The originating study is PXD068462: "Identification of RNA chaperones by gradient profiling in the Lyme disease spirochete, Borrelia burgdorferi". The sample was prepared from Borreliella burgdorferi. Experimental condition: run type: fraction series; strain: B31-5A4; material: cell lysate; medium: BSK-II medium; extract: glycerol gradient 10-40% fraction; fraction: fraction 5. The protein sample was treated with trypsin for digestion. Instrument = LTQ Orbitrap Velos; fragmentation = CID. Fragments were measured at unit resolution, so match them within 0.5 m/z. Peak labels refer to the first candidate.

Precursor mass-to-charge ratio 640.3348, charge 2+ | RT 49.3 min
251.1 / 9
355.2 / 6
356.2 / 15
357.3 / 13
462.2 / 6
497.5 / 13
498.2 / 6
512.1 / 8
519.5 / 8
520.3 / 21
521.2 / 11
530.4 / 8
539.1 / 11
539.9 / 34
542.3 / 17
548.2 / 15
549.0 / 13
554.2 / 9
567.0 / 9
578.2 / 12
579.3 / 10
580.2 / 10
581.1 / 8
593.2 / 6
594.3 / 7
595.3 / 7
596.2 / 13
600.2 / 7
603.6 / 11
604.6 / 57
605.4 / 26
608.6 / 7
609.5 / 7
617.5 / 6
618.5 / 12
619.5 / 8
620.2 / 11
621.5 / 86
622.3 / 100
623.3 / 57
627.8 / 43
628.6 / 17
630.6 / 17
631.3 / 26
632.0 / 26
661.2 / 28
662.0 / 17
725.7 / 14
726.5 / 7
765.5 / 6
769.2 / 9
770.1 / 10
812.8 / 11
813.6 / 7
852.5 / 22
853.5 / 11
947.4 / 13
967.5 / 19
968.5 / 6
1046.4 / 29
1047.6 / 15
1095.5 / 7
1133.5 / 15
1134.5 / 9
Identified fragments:
604.6  y10^2
1046.4  b9
631.3  precursor-18^2
852.5  y7
967.5  y8
1133.5  b10
1047.6  b9 M+1
548.2  y9^2
947.4  b8
853.5  y7 M+1
1134.5  b10 M+1
1095.5  y9
600.2  y5-18
498.2  b5-17
462.2  y4
968.5  y8 M+1
Candidates, best first:
1. ALQDSFREVSK	almost certain
Formula: C55H90N16O19
Precursor mass error: -1.4 ppm
Intensity explained: 24%
Bond coverage: 8 of 10
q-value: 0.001
Source protein: Periplasmic serine protease DO (BB_0104, O51131)
Residues: 46-56
Protein's organism: Borreliella burgdorferi
Precursor neutral mass: 1278.655 Da
Stretches of unproven order: S5-R7